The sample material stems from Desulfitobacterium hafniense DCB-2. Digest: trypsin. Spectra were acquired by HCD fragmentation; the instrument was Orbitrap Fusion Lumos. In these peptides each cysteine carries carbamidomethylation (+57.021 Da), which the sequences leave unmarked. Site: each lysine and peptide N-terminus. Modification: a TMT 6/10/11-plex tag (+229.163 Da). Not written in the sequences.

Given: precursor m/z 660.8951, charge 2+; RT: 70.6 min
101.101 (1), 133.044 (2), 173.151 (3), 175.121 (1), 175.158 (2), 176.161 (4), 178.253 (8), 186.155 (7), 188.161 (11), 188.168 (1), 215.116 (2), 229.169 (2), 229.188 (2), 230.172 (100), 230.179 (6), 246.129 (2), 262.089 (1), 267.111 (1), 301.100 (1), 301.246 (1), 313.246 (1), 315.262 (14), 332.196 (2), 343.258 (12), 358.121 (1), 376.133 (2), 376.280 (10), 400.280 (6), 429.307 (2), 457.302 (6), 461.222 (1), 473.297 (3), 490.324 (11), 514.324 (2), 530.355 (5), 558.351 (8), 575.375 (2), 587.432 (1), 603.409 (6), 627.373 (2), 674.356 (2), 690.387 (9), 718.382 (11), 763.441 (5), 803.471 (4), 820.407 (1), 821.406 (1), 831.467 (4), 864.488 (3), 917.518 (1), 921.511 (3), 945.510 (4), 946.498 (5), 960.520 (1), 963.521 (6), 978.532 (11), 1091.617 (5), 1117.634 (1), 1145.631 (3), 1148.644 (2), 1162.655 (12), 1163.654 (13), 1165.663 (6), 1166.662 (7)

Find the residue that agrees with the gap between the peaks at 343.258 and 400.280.
The separation is 57.022, consistent with glycine (G) at residue mass 57.021.

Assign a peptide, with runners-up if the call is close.
LGGTCLNK - near certain

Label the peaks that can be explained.
whole tag = 230.172; a1 = 315.262; b1 = 343.258; y7 = 978.532; b5 = 718.382; y2 = 490.324; y1 = 376.280; a5 = 690.387; b4 = 558.351; b3 = 457.302; y3 = 603.409; b2 = 400.280; a4 = 530.355; y4 = 763.441; b7 = 945.510; b6 = 831.467; a6 = 803.471; y6 = 921.511; y5 = 864.488; y2-NH3 = 473.297; a3 = 429.307; int. GGTC = 376.133; imm. C(cam) = 133.044; y7-H2O = 960.520; a7 = 917.518

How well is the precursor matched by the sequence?
That is an error of +9.0 ppm, since the calculated m/z is 660.8891.

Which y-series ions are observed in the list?
y1, y2, y3, y4, y5, y6 and y7.

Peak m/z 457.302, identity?
The peak at m/z 457.302 is assigned to b3, which represents the first 3 residues (LGG), charge 1+.

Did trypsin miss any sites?
None were missed.